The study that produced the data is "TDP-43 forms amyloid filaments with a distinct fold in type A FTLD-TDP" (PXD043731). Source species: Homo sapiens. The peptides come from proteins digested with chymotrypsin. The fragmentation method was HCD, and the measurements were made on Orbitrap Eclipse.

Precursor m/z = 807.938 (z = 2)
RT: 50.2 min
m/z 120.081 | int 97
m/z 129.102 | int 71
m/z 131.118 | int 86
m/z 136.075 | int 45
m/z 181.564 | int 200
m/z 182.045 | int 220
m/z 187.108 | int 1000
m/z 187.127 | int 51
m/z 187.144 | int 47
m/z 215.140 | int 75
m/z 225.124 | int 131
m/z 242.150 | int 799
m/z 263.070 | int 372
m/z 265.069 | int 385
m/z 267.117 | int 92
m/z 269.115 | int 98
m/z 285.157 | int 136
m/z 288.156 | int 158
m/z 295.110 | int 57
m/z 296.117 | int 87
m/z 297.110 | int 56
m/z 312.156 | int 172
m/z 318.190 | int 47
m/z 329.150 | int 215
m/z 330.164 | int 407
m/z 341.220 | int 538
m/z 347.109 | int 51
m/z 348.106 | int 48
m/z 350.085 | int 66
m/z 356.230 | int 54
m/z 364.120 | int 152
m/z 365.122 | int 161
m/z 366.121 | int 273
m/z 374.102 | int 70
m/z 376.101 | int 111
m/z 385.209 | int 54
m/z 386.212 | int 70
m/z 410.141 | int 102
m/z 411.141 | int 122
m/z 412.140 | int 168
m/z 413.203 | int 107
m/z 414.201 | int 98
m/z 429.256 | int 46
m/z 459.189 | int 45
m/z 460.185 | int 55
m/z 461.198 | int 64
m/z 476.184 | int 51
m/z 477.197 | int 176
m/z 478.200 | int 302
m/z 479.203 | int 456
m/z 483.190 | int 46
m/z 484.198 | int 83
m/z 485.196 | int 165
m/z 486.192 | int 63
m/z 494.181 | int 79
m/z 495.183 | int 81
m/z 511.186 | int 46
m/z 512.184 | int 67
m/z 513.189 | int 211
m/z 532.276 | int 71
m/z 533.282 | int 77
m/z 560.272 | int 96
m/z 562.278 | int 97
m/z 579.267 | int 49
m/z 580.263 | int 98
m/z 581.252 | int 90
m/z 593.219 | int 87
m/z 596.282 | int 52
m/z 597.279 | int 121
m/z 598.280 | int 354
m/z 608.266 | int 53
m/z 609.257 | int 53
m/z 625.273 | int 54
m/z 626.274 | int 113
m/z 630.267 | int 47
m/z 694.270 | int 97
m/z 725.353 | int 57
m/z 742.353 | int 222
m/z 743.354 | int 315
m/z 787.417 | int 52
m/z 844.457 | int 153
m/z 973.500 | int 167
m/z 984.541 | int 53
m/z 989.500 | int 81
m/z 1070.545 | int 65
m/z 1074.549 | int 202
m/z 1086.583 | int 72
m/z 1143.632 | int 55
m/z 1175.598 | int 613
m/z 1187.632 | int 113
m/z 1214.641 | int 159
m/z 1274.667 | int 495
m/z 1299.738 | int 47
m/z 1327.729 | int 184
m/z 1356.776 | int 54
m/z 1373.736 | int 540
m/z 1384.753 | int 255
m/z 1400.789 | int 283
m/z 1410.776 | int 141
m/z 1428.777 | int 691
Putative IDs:
#1 IQVVTTEGRTELTPA (very strong, 99%)
Calculated mass: 1613.8625 Da
Backbone bonds with an ion: 10 of 14
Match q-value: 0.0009
Source protein: Dihydropteridine reductase (QDPR, P09417)
Residues: 228-242
Residues whose order the peaks leave open: I1-Q2, G8-R9, T10-E11, P14-A15
Ion assignments:
y2	187.11
b2-NH3	225.12
b2	242.15
y3	288.16
b3	341.22
y8	844.46
y9	973.50
b9	984.54
y10	1074.55
y11	1175.60
b11	1214.64
y12	1274.67
a12	1299.74
b12	1327.73
y13	1373.74
a13	1400.79
b13-H2O	1410.78
b13	1428.78